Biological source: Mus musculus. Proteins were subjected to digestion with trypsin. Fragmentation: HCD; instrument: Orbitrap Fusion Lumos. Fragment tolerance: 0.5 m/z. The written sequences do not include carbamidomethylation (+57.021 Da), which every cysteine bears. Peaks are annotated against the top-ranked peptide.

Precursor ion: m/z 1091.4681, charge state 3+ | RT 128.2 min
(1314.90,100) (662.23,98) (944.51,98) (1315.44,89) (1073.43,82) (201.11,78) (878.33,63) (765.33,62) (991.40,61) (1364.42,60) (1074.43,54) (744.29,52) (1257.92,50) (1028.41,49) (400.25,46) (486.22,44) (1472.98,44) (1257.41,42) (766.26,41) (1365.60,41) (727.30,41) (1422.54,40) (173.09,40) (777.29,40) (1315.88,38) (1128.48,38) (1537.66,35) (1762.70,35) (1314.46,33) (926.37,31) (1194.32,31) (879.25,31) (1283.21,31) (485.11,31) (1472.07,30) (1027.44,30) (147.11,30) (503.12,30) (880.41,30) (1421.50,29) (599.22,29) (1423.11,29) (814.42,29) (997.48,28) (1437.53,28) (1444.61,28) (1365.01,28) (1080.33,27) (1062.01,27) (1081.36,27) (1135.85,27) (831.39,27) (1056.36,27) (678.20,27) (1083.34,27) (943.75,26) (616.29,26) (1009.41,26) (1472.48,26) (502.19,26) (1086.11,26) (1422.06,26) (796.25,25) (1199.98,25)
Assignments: y21++ = 1314.90 | b18++ = 1073.43 | b2 = 201.11 | y7 = 878.33 | y6 = 765.33 | y22++ = 1364.42 | y3 = 400.25 | y10 or y20++ = 1257.41 | a2 = 173.09 | y9 = 1128.48 | y7 isotope = 879.25 | y24++ = 1472.07 | y23++ = 1421.50 | b24++ = 1437.53 | y5 = 678.20 | y19++ = 1199.98
Rank 1: AEETDVDDEFERPTM[+15.9949]SFESYLSYDQPR
Confidence: 0.90
PTMs: oxidation on M15
Elemental formula: C140H202N34O55S
Matched intensity: 30%
Cleavages seen: 11 of 26
Protein match: Elongin-A (Eloa, Q8CB77)
Species: Mus musculus
Observed mass: 3271.382 Da